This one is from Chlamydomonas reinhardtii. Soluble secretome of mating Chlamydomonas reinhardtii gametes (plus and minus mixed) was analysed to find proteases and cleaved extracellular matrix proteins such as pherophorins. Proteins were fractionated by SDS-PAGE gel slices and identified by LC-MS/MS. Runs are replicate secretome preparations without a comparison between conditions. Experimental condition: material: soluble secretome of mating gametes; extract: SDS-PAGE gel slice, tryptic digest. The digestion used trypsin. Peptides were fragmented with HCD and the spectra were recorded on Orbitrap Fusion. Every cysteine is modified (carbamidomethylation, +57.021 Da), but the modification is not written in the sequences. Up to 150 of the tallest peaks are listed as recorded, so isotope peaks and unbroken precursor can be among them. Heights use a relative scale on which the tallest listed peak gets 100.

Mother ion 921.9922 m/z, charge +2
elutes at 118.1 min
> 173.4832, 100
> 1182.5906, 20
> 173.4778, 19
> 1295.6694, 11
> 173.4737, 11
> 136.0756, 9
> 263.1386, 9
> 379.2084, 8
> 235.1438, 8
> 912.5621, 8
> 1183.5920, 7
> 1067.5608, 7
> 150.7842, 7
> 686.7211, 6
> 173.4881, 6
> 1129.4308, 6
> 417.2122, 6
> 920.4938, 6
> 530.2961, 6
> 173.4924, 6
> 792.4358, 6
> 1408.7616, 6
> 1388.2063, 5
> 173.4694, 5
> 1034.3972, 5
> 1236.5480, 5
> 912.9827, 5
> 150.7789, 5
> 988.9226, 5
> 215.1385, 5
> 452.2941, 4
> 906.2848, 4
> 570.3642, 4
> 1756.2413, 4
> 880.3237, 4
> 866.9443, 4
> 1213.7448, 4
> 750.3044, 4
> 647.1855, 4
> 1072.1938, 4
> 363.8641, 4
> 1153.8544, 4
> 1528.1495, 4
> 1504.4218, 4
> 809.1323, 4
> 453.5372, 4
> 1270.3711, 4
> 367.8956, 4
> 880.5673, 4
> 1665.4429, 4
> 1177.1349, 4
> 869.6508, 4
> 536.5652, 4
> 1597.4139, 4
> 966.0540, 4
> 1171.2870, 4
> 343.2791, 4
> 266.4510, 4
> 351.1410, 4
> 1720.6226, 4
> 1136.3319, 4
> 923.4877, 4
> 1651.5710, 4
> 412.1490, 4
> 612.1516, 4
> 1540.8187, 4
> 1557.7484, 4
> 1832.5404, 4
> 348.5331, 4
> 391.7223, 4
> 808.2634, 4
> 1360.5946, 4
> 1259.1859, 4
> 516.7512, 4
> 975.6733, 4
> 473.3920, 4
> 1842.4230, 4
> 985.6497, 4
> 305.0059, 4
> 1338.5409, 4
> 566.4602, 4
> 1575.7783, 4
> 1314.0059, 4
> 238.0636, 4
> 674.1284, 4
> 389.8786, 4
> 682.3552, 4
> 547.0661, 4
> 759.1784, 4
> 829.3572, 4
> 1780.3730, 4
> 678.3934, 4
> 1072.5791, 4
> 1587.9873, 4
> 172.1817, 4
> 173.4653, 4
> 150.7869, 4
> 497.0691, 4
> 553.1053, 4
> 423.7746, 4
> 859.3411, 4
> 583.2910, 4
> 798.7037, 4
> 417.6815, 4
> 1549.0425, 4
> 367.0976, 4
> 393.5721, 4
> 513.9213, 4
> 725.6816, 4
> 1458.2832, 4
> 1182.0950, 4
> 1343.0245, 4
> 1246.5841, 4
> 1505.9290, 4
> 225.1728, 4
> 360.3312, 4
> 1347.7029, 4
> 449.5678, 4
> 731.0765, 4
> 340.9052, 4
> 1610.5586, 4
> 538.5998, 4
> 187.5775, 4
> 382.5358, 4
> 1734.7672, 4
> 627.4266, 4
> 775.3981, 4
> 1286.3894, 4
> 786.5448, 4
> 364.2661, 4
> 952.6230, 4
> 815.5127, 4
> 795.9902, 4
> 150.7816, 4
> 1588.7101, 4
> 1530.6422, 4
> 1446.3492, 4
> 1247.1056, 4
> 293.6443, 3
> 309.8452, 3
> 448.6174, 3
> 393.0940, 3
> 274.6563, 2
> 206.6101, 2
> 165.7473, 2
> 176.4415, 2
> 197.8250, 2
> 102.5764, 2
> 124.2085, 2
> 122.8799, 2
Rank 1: YVATLIDFQNSVLGFR
Chance of being right: 99%
Lower-ranked matches: nothing close
Modified residues: none
Formula: C86H131N21O24
Error: +1.2 ppm
Protein match: Glycerol-3-phosphate acyltransferase, chloroplastic (CHLRE_02g143000v5, A0A2K3E3Z9)
Protein positions: 144-159
Protein's organism: Chlamydomonas reinhardtii
Precursor neutral mass: 1841.970 Da
Order not fixed by the main ion series: Y1-V2, A3-T4, F8-Q9, S11-L13, G14-R16
Annotation: 136.0756 Imm-Y, 235.1438 a2, 263.1386 b2, 379.2084 y3, 417.2122 b4-H2O, 530.2961 b5-H2O, 583.2910 y10-NH3^2, 678.3934 y6, 792.4358 y7, 912.9827 precursor-H2O^2, 1067.5608 y9, 1182.5906 y10, 1183.5920 y10+i, 1295.6694 y11, 1408.7616 y12